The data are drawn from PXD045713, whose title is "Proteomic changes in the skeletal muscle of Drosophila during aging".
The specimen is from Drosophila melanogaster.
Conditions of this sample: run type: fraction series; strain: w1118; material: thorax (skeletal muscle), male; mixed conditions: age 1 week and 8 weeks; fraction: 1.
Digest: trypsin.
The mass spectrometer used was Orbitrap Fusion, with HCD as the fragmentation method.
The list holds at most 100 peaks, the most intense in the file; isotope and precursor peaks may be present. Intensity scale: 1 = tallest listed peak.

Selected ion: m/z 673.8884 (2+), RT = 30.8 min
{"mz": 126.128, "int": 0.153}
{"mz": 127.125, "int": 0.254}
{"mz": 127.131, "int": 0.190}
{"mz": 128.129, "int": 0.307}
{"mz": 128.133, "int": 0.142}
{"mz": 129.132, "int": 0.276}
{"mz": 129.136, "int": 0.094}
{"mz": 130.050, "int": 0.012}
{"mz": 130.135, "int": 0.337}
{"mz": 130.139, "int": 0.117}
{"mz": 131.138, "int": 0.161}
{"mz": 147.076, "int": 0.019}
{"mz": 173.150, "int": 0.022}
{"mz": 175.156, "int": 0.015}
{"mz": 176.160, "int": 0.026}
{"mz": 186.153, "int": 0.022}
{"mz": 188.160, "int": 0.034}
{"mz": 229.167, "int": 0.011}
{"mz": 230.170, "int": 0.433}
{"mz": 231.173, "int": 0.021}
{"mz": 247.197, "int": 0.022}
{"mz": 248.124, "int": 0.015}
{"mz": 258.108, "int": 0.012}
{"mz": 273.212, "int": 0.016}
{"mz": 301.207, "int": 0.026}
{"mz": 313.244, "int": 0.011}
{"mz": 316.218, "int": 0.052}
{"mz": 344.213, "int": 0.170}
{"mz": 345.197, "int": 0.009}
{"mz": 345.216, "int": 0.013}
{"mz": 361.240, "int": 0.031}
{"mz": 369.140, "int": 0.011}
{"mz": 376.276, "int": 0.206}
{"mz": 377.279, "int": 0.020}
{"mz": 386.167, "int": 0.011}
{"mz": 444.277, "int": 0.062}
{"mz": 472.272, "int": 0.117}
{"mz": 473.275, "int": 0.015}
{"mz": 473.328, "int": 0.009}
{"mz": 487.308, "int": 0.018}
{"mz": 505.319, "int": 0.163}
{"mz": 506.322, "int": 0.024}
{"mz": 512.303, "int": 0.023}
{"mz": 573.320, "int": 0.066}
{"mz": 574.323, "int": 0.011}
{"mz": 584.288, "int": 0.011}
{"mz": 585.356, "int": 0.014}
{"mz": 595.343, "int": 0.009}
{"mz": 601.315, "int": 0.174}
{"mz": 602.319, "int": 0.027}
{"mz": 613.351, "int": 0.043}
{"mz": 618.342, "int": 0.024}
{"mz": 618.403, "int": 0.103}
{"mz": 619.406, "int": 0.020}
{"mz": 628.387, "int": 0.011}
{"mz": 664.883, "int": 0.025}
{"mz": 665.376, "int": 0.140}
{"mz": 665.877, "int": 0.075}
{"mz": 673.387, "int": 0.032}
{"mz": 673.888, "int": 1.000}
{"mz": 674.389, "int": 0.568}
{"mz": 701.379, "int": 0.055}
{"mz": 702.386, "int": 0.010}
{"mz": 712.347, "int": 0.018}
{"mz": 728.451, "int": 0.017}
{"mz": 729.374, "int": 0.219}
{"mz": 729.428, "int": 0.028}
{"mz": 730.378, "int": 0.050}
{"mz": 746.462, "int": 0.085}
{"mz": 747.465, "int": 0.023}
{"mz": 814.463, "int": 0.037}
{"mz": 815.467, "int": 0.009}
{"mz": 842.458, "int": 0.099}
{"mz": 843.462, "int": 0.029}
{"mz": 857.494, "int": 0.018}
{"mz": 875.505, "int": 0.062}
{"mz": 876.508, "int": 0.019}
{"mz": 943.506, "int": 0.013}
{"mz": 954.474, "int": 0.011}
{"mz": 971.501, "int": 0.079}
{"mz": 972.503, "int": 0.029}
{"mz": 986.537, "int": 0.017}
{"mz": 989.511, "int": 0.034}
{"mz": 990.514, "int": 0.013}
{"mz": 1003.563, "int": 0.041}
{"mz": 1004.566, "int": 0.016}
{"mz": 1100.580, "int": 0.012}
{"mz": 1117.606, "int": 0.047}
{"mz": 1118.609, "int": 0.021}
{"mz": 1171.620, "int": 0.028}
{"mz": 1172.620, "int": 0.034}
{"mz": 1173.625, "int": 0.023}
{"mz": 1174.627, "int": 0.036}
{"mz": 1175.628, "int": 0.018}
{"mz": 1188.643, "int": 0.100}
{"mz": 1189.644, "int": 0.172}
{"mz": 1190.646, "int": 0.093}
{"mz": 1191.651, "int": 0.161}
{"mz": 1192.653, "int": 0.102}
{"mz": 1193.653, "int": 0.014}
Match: (+229.16)-NQEQIEK(+229.16) (0.99)
Mods: a TMT 6/10/11-plex tag on the N-terminus and a TMT 6/10/11-plex tag on K7 | Calculated mass: 1345.7607 Da | Error: +1.1 ppm | Matched intensity: 83% | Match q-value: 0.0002 | Observed mass: 1345.762 Da
Peak annotations:
m/z 673.89: p²⁺
m/z 674.39: p²⁺ M+1
m/z 230.17: whole tag
m/z 130.14: tag reporter
m/z 128.13: tag reporter
m/z 129.13: tag reporter
m/z 127.13: tag reporter
m/z 729.37: b4
m/z 376.28: y1
m/z 127.13: tag reporter
m/z 601.32: b3
m/z 344.21: b1
m/z 505.32: y2
m/z 131.14: tag reporter
m/z 126.13: tag reporter
m/z 128.13: tag reporter
m/z 665.38: p-NH3²⁺
m/z 130.14: tag reporter
m/z 472.27: b2
m/z 618.40: y3
m/z 842.46: b5
m/z 129.14: tag reporter
m/z 746.46: y4
m/z 971.50: b6
m/z 665.88: p-NH3²⁺ M+1
m/z 573.32: a3
m/z 444.28: a2
m/z 875.51: y5
m/z 701.38: a4
m/z 316.22: a1
m/z 730.38: b4 M+1
m/z 1003.56: y6
m/z 814.46: a5
m/z 972.50: b6 M+1
m/z 843.46: b5 M+1
m/z 729.43: y4-NH3
m/z 602.32: b3 M+1
m/z 664.88: p-H2O²⁺
m/z 506.32: y2 M+1
m/z 747.47: y4 M+1
m/z 231.17: whole tag M+1
m/z 619.41: y3 M+1
m/z 377.28: y1 M+1
m/z 876.51: y5 M+1
m/z 712.35: b4-NH3
m/z 487.31: y2-H2O
m/z 857.49: y5-H2O
m/z 986.54: y6-NH3
m/z 728.45: y4-H2O
m/z 1004.57: y6 M+1
m/z 473.28: b2 M+1
m/z 345.22: b1 M+1
m/z 943.51: a6
m/z 258.11: int. QE
m/z 584.29: b3-NH3
m/z 574.32: a3 M+1
m/z 386.17: int. QEQ
m/z 954.47: b6-NH3
m/z 702.39: a4 M+1
m/z 815.47: a5 M+1